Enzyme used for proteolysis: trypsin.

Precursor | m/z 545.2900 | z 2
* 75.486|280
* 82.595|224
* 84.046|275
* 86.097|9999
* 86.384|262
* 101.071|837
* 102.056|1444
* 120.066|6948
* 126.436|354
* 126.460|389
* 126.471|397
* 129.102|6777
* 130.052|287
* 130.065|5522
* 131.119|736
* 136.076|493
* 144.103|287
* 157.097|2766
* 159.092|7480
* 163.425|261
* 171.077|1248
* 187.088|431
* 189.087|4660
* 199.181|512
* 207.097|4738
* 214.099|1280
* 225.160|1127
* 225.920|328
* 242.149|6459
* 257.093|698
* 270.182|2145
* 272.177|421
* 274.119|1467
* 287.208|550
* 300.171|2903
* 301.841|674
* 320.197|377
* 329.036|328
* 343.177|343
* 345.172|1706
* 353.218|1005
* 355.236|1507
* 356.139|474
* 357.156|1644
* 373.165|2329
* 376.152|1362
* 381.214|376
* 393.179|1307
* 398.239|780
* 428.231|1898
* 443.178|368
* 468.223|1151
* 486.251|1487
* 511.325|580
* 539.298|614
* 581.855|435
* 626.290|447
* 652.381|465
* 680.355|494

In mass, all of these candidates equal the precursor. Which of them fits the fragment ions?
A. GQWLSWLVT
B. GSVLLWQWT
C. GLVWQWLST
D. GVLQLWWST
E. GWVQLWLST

Candidate D. Matched b and y ions by option: 1 for A, 1 for B, 3 for C, 7 for D and 3 for E.

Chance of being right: 99%
Peak labels:
84.046	immonium Q-NH3
86.097	immonium L/I
101.071	immonium Q
102.056	y1-H2O
120.066	y1
129.102	a2
157.097	b2
159.092	immonium W
189.087	y2-H2O
207.097	y2
242.149	internal-LQ
270.182	b3
272.177	internal-LW-CO
274.119	internal-WS
300.171	internal-LW
345.172	internal-WW-CO
355.236	internal-LQL
373.165	internal-WW
381.214	b4-NH3
393.179	y3
398.239	b4
428.231	internal-QLW
486.251	internal-LWW
511.325	b5